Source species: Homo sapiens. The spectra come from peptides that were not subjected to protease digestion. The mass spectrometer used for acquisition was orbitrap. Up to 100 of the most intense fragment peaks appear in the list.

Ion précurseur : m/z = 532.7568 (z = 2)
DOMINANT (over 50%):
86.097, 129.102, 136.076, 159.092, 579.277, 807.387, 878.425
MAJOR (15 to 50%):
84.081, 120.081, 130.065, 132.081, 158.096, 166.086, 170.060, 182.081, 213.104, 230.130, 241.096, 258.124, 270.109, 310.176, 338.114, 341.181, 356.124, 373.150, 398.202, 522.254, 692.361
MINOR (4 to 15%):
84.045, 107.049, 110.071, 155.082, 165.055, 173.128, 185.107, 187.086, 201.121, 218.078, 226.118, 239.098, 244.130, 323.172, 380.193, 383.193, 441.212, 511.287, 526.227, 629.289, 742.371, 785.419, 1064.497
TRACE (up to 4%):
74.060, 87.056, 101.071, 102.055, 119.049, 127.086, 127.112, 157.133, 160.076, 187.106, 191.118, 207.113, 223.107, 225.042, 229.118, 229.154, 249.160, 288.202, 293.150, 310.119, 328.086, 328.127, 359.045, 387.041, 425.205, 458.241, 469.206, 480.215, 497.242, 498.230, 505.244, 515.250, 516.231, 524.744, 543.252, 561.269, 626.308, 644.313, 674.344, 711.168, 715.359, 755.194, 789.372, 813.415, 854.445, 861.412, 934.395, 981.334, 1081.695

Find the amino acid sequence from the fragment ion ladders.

A precursor at m/z 532.7568 with charge 2+ means a neutral mass of 1063.499 Da.

The y ions, taken from the C-terminus, build up from water plus a proton (19.018):
y1 182.081: +163.063 = Y
y2 310.176: +128.095 = K
y3 425.205: +115.029 = D
y4 522.254: +97.049 = P
y5 579.277: +57.023 = G
y6 692.361: +113.084 = L/I
y7 807.387: +115.026 = D
y8 878.425: +71.038 = A
Last y ion to MH+: 186.08 = W

b series from the N-terminal end, starting value H+ (1.007):
b2 258.124: +257.117 = a mass that would fit A + W, or E + Q
b3 373.150: +115.026 = D
b5 543.252: +170.102 = a mass that would fit A + V, or G + L/I

Assigned peptide WADLGPDKY, theoretical mass 1063.497 Da. Note that the steps do not separate L from I.

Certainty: confident, 99%
Fragment assignments:
* 182.081 = y1
* 310.176 = y2
* 425.205 = y3
* 522.254 = y4
* 579.277 = y5
* 692.361 = y6
* 807.387 = y7
* 878.425 = y8
* 258.124 = b2
* 373.150 = b3
* 543.252 = b5
* 293.150 = y2-NH3
* 561.269 = y5-H2O
* 789.372 = y7-H2O
* 230.130 = a2
* 127.086 = internal GP-CO
* 155.082 = internal GP
* 201.121 = internal DL-CO
* 229.118 = internal DL
* 244.130 = internal DK
* 270.109 = internal GPD
* 341.181 = internal PDK
* 383.193 = internal DLGP
* 398.202 = internal GPDK
* 84.081 = Imm-K-NH3
* 86.097 = Imm-L/I
* 136.076 = Imm-Y
* 159.092 = Imm-W